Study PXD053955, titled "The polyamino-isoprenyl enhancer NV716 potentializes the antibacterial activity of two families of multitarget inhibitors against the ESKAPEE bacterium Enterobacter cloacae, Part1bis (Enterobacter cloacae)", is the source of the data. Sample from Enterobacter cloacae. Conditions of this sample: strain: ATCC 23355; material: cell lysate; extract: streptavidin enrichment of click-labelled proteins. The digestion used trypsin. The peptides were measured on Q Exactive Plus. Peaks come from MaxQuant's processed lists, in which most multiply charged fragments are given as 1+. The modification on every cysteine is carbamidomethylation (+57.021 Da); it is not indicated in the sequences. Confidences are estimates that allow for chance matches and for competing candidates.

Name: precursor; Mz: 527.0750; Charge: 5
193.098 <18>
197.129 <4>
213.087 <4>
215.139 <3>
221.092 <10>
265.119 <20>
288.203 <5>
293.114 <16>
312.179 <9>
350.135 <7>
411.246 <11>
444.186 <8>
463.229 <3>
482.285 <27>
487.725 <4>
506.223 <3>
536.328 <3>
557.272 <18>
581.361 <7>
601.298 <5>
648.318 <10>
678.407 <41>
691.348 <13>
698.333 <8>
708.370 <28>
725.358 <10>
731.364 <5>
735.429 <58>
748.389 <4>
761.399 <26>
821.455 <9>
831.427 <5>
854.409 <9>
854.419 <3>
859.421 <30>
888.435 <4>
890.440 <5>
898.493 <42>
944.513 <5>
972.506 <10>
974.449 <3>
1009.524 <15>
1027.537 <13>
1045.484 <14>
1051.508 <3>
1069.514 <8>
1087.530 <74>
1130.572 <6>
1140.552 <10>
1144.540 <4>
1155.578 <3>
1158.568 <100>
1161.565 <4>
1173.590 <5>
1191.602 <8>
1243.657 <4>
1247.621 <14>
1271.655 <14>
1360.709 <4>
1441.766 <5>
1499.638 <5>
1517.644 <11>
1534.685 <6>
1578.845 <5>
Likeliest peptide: IAGHHSQQIDAILGYEYGPVAVHR
Estimated confidence: confident
Modified residues: none | Formula: C118H179N35O34 | Error: +1.2 ppm | Backbone bonds with an ion: 15 of 23 | Precursor neutral mass: 2630.339 Da
Annotated peaks:
| m/z | ion |
|---|---|
| 1158.57 | b11 |
| 1087.53 | b10 |
| 735.43 | y7 |
| 898.49 | y8 |
| 678.41 | y6 |
| 859.42 | b8 |
| 482.29 | y4 |
| 265.12 | int YE-CO |
| 193.10 | int GY-CO |
| 293.11 | int YE |
| 1009.52 | y9-H2O |
| 1271.66 | b12 |
| 1247.62 | y11 |
| 1027.54 | y9 |
| 411.25 | y3 |
| 221.09 | int GY |
| 1140.55 | b11-H2O |
| 972.51 | b9 |
| 312.18 | y2 |
| 1069.51 | b10-H2O |
| 350.14 | int GYE |
| 1130.57 | a11 |
| 944.51 | a9 |
| 831.43 | a8 |
| 731.36 | b7 |
| 1441.77 | b14 |
| 1360.71 | y12 |
| 197.13 | int PV |
| 1243.66 | a12 |